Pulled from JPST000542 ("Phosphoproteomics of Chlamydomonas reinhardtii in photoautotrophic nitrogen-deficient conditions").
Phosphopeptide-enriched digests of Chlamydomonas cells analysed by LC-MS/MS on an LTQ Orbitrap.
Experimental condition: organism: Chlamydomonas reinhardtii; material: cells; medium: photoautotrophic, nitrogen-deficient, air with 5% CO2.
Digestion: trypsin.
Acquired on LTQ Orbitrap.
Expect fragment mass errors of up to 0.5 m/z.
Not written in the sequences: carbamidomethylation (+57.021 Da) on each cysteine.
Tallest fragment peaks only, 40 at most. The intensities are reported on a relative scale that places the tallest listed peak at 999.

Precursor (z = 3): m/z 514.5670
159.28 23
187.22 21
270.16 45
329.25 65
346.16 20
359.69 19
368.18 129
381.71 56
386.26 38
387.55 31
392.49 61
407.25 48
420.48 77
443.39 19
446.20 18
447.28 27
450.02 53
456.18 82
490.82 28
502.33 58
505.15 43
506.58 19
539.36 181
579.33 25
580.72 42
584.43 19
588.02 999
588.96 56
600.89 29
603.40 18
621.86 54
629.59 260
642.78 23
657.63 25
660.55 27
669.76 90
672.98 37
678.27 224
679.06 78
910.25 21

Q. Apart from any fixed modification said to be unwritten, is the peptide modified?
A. Yes. Mods: phosphorylation on T3 and phosphorylation on S7.

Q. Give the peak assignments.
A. 187.22 b2, 270.16 b3-H3PO4, 368.18 b3, 446.20 y4, 539.36 y9++, 588.02 y10++, 629.59 y11-H3PO4++, 669.76 y11-NH3++ or y11-H2O++, 678.27 y11++

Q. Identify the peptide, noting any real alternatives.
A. SVT(ph)PPRS(ph)PNVTAR
Est. probability: 95%